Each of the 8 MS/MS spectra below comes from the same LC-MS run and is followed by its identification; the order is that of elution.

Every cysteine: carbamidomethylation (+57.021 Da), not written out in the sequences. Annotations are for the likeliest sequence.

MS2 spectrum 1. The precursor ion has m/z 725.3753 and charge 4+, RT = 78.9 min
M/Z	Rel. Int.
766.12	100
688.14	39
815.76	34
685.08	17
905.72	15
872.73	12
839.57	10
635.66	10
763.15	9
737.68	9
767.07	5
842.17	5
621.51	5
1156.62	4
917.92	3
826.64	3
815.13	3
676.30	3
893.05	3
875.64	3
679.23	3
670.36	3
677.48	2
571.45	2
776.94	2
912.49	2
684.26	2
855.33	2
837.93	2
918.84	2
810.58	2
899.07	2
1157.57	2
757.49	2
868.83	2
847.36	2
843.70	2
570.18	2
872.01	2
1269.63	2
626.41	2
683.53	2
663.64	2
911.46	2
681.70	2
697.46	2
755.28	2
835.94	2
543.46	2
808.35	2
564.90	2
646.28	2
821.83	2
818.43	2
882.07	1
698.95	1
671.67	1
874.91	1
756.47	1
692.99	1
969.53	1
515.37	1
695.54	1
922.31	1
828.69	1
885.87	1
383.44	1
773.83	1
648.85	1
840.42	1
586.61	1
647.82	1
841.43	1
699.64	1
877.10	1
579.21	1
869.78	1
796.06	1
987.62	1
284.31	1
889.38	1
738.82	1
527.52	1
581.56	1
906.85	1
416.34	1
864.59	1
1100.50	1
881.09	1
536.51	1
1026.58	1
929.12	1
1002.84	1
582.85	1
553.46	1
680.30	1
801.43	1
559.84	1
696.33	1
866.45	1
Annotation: b(6) (571.45), b(13)++ (635.66), b(14)++ (685.08), y(12)++ (688.14), y(13)++ (737.68), b(16)++ (763.15), y(14)++ (766.12), y(22)+++ (776.94), y(23)+++ (810.58), y(15)++ (815.76), y(24)+++ (839.57), b(19)++ (868.83), y(26)+++ (905.72), b(12) (1156.62), b(12) 13C (1157.57)
Peptide: IAVVSTKPTDSGIVGVPGGHFCRLSQSE - 99%
Calculated mass: 2897.4705 Da
Bonds covered: 10 of 27
Taxon: Schizosaccharomyces pombe

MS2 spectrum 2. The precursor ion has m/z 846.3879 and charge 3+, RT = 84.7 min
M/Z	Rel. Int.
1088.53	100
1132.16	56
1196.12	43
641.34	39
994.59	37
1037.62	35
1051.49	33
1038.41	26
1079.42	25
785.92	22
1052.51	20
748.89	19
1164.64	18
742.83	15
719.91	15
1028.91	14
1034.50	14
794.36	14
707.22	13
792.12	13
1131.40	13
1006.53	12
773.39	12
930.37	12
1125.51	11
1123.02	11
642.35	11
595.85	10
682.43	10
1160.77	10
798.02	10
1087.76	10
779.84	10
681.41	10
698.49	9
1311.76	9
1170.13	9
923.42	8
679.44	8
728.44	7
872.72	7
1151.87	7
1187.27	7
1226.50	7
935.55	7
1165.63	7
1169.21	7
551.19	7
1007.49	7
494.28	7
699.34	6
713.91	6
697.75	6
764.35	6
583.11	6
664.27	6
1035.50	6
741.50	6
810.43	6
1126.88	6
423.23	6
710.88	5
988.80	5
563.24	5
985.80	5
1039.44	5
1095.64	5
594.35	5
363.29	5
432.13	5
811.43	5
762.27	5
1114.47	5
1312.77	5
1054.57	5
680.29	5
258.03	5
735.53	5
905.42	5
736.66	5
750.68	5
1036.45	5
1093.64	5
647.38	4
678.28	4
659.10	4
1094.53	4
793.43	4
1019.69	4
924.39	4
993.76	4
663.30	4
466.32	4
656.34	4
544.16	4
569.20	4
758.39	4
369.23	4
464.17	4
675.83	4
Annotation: y(3) (363.29), y(4) (464.17), y(5) (551.19), b(13)++ (656.34), b(14)++ (707.22), y(22)+++ (779.84), y(7) (794.36), y(8)-H2O (905.42), y(8) (923.42), y(8) 13C (924.39), b(18)++ (930.37), b(9) (935.55), b(10) (1006.53), b(10) 13C (1007.49), b(20)++ (1037.62), y(9) (1038.41), y(9) 13C (1039.44), y(19)++ (1054.57), b(11) (1093.64), y(10) (1125.51), b(22)++ (1131.40), b(12) (1164.64), b(12) 13C (1165.63), y(22)++ (1169.21), y(11) (1226.50), b(13) (1311.76), b(13) 13C (1312.77)
Peptide: SITGAYDKVASAFTSDEDKSTSQE - 99%
Calculated mass: 2536.1453 Da
Bonds covered: 16 of 23
Taxon: Schizosaccharomyces pombe

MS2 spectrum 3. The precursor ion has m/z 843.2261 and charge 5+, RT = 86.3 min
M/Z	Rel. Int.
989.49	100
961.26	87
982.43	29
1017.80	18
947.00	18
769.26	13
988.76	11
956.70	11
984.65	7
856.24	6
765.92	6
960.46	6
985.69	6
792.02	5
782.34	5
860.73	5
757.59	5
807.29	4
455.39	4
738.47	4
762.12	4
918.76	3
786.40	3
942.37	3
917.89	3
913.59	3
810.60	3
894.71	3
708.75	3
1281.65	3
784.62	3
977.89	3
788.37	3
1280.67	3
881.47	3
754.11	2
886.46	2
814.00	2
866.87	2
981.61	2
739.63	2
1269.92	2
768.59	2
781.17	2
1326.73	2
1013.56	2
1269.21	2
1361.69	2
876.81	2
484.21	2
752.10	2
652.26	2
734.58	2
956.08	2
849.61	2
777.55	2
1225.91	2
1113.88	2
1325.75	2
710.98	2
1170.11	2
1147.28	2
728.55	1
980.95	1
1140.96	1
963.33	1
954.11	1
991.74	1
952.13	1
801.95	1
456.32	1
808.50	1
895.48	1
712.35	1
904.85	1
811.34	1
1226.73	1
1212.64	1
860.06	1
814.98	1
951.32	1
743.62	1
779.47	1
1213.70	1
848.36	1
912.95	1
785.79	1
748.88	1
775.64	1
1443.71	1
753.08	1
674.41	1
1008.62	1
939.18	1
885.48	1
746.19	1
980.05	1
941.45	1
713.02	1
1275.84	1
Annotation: b(4) (455.39), b(4) 13C (456.32), b(7) (738.47), b(7) 13C (739.63), y(27)-H2O+++ (988.76), y(9) (989.49)
Peptide: GRQIPGEKTTYAISGFVRSKGESDDCINRLTTQDGLLE - 90%
Calculated mass: 4211.0917 Da
Bonds covered: 3 of 37
Taxon: Schizosaccharomyces pombe

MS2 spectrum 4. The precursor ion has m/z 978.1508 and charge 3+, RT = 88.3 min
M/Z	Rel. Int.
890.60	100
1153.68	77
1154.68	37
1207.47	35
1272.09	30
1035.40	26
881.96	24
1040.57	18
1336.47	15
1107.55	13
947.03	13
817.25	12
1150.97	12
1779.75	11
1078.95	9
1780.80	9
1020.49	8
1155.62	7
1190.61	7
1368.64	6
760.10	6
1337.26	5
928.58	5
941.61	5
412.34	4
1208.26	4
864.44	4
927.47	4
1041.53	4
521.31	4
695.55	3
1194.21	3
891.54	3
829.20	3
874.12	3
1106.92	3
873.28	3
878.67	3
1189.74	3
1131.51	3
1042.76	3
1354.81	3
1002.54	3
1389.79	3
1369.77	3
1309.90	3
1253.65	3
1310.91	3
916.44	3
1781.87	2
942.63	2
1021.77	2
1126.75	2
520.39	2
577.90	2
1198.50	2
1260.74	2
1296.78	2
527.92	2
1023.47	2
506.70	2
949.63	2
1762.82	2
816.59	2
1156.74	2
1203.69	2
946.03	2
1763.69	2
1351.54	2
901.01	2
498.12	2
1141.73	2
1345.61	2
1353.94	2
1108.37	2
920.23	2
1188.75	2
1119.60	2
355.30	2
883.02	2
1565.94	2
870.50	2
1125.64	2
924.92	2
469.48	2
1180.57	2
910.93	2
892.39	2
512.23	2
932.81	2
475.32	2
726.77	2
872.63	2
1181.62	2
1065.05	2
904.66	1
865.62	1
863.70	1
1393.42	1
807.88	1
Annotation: y(8) (864.44), y(8) 13C (865.62), y(15)++ (890.60), a(8) (941.61), y(16)++ (947.03), y(9)-H2O (1002.54), y(9) (1020.49), b(17)++ (1035.40), b(9) (1040.57), b(9) 13C (1041.53), b(18)++ (1078.95), b(19)++ (1107.55), y(10)-NH3 (1131.51), b(20)++ (1150.97), b(10) (1153.68), b(10) 13C (1154.68), b(21)++ (1207.47), b(22)++ (1272.09), y(22)++ (1296.78), b(23)++ (1336.47), y(12) (1368.64), y(12) 13C (1369.77), y(15)-NH3 (1762.82), y(15)-NH3 13C (1763.69), y(15) (1779.75), y(15) 13C (1780.80)
Peptide: IINNVRCVAIPWQGYQRSGSLEENE - 99%
Calculated mass: 2931.4297 Da
Bonds covered: 12 of 24
Taxon: Schizosaccharomyces pombe

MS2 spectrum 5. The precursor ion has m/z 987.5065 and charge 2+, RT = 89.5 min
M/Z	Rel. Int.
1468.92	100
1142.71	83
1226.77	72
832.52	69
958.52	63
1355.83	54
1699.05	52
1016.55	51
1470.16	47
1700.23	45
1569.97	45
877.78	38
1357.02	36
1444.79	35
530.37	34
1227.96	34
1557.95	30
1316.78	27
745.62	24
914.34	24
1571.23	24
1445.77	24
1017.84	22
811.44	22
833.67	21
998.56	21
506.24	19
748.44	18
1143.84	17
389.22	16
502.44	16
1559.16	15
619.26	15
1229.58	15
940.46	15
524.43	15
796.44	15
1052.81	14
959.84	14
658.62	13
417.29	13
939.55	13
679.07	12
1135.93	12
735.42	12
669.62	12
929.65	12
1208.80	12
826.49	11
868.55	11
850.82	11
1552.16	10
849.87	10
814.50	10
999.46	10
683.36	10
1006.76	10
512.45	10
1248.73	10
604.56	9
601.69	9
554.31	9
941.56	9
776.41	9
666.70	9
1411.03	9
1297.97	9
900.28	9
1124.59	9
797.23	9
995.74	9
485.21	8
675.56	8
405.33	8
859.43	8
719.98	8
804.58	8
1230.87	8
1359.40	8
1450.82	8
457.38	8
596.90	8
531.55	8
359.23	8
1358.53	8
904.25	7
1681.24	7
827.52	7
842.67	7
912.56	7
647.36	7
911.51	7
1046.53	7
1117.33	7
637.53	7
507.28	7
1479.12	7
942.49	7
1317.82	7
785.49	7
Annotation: a(4) (389.22), y(3) (405.33), b(4) (417.29), a(5) (502.44), y(4) (506.24), y(4) 13C (507.28), b(5)-H2O (512.45), b(5) (530.37), b(5) 13C (531.55), y(5) (619.26), b(6) (658.62), b(7) (745.62), y(6) (748.44), b(15)++ (785.49), a(8) (804.58), b(8)-H2O (814.50), b(8) (832.52), b(8) 13C (833.67), y(16)++ (877.78), b(9)-H2O (911.51), b(9)-NH3 (912.56), b(9) (929.65), y(8) (958.52), b(10)-H2O (998.56), b(10)-H2O 13C (999.46), b(10) (1016.55), y(10) (1142.71), y(10) 13C (1143.84), b(12)-H2O (1208.80), b(12) (1226.77), b(12) 13C (1227.96), y(11) (1229.58), y(12) (1316.78), y(12) 13C (1317.82), b(13) (1355.83), b(13) 13C (1357.02), y(13) (1444.79), y(13) 13C (1445.77), b(14)-H2O (1450.82), b(14) (1468.92), y(14) (1557.95), b(15) (1569.97), b(16) (1699.05), b(16) 13C (1700.23)
Peptide: YGPVLKSSPSPIELTEQE - 99%
Calculated mass: 1972.9993 Da
Bonds covered: 13 of 17
Taxon: Schizosaccharomyces pombe

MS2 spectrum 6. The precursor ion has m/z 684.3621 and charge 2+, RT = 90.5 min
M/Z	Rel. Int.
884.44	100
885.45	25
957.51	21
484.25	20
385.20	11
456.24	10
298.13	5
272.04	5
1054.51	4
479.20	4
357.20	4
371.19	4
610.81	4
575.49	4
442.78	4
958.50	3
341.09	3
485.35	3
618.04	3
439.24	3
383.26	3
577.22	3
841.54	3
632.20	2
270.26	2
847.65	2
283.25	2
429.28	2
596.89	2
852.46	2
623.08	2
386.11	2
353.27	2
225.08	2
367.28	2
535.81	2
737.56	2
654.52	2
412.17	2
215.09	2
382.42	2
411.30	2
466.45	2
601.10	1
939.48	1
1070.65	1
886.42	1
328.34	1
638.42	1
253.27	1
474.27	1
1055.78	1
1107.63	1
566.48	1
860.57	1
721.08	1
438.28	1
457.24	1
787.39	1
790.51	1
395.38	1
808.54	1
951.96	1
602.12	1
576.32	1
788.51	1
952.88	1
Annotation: b(4)-H2O (353.27), b(4) (371.19), y(7)-H2O++ (385.20), y(8)++ (442.78), a(5) or y(4)-H2O (456.24), b(5) (484.25), b(5) 13C (485.35), y(11)++ (577.22), y(8) (884.44), y(8) 13C (885.45), y(10) (1054.51)
Peptide: VDVGIPDPTGRLE - 99%
Calculated mass: 1366.7092 Da
Bonds covered: 4 of 12
Taxon: Schizosaccharomyces pombe

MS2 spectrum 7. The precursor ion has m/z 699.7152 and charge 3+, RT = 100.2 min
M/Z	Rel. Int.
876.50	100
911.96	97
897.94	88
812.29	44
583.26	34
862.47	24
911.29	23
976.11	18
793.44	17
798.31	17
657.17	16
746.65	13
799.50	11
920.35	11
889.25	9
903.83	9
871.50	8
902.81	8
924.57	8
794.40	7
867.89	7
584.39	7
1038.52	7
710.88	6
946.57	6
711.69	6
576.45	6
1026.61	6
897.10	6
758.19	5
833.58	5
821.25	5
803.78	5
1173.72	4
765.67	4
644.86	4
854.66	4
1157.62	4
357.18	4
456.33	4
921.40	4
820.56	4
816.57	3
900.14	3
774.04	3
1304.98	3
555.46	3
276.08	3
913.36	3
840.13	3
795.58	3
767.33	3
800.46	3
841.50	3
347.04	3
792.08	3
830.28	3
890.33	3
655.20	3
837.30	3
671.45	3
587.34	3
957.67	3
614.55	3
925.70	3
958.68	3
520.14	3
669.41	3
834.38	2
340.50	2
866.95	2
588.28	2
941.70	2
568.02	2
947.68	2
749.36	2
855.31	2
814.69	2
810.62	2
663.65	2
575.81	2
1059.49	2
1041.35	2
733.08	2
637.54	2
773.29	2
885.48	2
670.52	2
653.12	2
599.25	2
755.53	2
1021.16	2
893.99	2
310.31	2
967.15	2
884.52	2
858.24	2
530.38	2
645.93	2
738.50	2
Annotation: y(2) (276.08), b(3) (357.18), b(5) (583.26), b(5) 13C (584.39), y(10)++ (587.34), b(12)++ (710.88), b(13)++ (746.65), b(7) (793.44), b(7) 13C (794.40), b(14)++ (812.29), b(16)++ (911.96), y(16)++ (920.35), b(8) (924.57), b(8) 13C (925.70), y(8) (946.57), y(8) 13C (947.68), b(9) (1038.52), y(9) (1059.49), y(10) (1173.72)
Peptide: RTVPEPIMNLLRAMQAKE - 99%
Calculated mass: 2096.1235 Da
Bonds covered: 11 of 17
Taxon: Schizosaccharomyces pombe

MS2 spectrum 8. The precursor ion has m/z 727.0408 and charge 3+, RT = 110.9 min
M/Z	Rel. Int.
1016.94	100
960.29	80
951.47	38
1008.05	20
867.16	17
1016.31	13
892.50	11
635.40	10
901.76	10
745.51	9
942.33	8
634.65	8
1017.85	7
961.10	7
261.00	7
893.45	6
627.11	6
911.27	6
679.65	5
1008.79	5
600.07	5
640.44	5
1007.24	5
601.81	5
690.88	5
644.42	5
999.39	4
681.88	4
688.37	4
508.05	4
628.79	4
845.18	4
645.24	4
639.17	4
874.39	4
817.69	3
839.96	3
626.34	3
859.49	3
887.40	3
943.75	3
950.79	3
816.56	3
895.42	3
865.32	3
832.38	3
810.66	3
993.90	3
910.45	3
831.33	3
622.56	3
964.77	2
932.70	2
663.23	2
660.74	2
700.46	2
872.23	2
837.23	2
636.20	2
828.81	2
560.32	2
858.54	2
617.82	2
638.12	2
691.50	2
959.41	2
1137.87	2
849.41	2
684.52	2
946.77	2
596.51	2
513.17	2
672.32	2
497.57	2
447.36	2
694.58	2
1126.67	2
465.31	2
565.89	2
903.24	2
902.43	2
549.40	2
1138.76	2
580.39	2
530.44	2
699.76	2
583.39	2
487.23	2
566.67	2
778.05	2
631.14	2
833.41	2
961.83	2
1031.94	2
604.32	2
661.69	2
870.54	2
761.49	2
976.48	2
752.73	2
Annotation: y(5) (560.32), b(14)-H2O++ (635.40), y(6) (688.37), y(7) (745.51), b(9) (832.38), b(9) 13C (833.41), b(18)++ (867.16), y(8) (892.50), y(8) 13C (893.45), b(19)-H2O++ (901.76), b(20)-H2O++ or b(20)-NH3++ (951.47), b(20)++ (960.29), b(21)++ (1016.94)
Peptide: ATTKMGAGNPLSSAFGQISVLE - 99%
Calculated mass: 2178.0991 Da
Bonds covered: 8 of 21
Taxon: Schizosaccharomyces pombe

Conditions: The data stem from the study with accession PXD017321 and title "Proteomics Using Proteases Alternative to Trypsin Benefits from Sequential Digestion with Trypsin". The sample comes from Schizosaccharomyces pombe OY26. Experimental condition: strain: oy26; material: whole cell lysate; extract: in-gel digest with GluC. The peptides come from proteins digested with Glu-C. Instrument: LTQ Orbitrap Elite; fragmentation: CID. Fragment masses are of low resolution, good to about 0.5 m/z.